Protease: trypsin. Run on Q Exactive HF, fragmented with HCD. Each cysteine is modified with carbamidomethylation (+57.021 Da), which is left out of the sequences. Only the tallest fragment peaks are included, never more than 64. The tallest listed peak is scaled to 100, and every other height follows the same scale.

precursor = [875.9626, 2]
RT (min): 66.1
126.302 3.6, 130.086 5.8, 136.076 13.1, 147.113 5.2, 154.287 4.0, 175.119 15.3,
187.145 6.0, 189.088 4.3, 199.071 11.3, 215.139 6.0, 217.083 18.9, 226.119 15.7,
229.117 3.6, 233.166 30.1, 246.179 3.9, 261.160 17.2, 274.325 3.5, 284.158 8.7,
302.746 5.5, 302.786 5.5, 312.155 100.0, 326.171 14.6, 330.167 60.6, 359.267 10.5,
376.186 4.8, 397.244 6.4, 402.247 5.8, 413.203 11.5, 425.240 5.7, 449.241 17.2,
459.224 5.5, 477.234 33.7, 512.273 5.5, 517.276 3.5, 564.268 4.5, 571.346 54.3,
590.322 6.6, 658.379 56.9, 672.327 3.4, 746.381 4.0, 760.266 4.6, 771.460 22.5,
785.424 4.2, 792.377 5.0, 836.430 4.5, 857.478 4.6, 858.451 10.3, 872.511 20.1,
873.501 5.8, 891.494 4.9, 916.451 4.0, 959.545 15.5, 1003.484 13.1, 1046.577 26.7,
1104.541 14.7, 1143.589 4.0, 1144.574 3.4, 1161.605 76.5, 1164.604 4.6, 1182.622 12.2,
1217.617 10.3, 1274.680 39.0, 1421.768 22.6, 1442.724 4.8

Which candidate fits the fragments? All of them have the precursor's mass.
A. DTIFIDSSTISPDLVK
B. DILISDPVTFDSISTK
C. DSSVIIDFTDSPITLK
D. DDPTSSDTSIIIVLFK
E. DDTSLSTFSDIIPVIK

Option A, DTIFIDSSTISPDLVK. The matched b and y ions number 17 for A, 2 for B, 1 for C, 1 for D and 2 for E.

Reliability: 0.99
Annotation:
312.155 → b3-H2O
1161.605 → y11
330.167 → b3
658.379 → y6
571.346 → y5
1274.680 → y12
477.234 → b4
233.166 → int IF-CO
1046.577 → y10
1421.768 → y13
771.460 → y7
872.511 → y8
217.083 → b2
449.241 → a4
261.160 → int IF
959.545 → y9
326.171 → int PDL
413.203 → int ISPD
199.071 → b2-H2O
359.267 → y3
590.322 → b5
215.139 → int TI
187.145 → int TI-CO
130.086 → y1-NH3
425.240 → int PDLV
459.224 → b4-H2O
147.113 → y1
792.377 → b7
376.186 → int FID
189.088 → a2
1143.589 → y11-H2O
246.179 → y2
229.117 → int ID
1144.574 → y11-NH3